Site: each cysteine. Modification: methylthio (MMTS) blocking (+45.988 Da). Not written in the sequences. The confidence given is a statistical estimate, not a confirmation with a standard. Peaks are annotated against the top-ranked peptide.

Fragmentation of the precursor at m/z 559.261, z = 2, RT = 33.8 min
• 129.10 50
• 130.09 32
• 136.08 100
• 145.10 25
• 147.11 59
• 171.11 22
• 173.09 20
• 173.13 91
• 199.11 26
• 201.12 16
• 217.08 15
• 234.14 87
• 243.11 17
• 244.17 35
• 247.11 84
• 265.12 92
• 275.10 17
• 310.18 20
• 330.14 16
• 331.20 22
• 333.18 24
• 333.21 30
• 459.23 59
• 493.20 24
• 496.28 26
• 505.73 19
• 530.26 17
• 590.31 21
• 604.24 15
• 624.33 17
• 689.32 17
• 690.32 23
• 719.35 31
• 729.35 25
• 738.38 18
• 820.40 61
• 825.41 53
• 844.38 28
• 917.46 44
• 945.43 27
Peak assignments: 129.10 y1-H2O, 130.09 y1-NH3, 136.08 immonium Y, 145.10 a2, 147.11 y1, 173.09 b2, 310.18 y2, 530.26 y4, 729.35 y6, 844.38 y7, 945.43 y8
Best hit: ATTDAQGYYK 0.99
Calculated mass: 1116.5088 Da
Matched intensity: 28%
Bonds covered: 6 of 9
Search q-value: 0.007
Measured neutral mass: 1116.507 Da
Order not shown by the fragments: A1-T2, A5-Q6, G7-Y8

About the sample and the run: Sampled organism(s): Marchantia polymorpha. The digestion used trypsin. These are HCD spectra acquired on Orbitrap Exploris 480.